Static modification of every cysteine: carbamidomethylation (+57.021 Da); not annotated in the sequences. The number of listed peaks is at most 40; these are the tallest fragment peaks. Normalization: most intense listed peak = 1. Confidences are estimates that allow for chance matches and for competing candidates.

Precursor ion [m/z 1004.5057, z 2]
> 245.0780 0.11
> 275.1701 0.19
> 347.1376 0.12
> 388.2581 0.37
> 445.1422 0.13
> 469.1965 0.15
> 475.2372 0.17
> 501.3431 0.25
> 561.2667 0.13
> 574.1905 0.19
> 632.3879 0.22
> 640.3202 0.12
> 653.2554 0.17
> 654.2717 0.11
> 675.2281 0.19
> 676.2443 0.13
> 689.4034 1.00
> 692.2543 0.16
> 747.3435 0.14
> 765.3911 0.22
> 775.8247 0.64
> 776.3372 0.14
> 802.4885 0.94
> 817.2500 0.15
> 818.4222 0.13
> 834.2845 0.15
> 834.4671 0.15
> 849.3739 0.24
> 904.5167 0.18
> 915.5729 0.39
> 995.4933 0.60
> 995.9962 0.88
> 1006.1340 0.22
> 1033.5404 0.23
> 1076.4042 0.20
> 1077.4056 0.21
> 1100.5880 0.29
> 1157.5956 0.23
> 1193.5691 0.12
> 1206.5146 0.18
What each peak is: y2 275.1701, y3 388.2581, y4 501.3431, y5 632.3879, y6 689.4034, y7 802.4885, y8 915.5729, b3 347.1376, b6 692.2543, b10 1206.5146, b4-NH3 445.1422, b5-NH3 574.1905, b6-NH3 675.2281, b7-H2O 834.2845, b9-NH3 1076.4042, precursor-H2O++ 995.4933, precursor-NH3++ 995.9962, DE internal 245.0780, b9-NH3 13C 1077.4056
First choice: QMSDETCQLILGMILQK
Match confidence: 0.99
Modified residues: only the fixed ones; Elemental formula: C84H146N22O28S3; Precursor mass error: +6.4 ppm; Cleavages seen: 9 of 16; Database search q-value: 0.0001; Precursor neutral mass: 2006.997 Da; Order not shown by the fragments: Q1-S3, D4-T6, C7-L9, Q16-K17

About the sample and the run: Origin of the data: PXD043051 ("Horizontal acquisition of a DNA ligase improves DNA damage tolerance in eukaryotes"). Sample origin: Adineta vaga. Sample details: material: whole animal soluble protein extract. Proteins were cut into peptides with trypsin. Note that the instrument was timsTOF Pro.